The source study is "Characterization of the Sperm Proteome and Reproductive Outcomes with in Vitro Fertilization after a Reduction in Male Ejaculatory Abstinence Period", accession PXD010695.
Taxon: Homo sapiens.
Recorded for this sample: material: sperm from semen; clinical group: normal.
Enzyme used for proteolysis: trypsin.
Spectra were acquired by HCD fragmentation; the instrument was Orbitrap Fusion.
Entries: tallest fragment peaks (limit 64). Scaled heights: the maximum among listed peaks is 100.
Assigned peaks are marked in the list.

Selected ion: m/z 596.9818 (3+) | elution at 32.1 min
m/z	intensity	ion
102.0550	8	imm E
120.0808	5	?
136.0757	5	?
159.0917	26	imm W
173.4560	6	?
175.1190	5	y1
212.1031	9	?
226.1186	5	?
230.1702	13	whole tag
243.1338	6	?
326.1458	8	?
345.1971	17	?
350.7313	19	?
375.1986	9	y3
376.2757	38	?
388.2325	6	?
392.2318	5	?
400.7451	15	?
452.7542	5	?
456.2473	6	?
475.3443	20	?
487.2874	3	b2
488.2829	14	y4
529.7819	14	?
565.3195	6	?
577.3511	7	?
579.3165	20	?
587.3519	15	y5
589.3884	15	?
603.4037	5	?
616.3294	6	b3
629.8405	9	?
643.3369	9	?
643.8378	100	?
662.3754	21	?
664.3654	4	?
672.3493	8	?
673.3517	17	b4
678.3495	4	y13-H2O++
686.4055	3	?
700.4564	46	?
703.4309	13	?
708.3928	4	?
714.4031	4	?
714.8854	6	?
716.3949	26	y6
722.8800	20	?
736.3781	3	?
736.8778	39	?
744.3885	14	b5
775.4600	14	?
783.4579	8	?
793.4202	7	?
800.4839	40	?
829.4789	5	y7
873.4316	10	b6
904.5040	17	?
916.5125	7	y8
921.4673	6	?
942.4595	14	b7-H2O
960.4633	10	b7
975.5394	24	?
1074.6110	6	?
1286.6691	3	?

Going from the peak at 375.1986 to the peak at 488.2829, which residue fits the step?
Delta = 113.0843; match: leucine or isoleucine (L/I) (residue mass 113.0841).

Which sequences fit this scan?
[TMT6plex]-WAEGAESLEVLAER
Confidence: confident, 99%

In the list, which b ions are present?
b2, b3, b4, b5, b6 and b7.

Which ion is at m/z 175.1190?
Ion y1 is the peak at m/z 175.1190: the last residue (R), charge 1+.

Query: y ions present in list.
y1, y3, y4, y5, y6, y7 and y8.

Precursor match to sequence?
Calc. m/z 596.9825, error -1.2 ppm.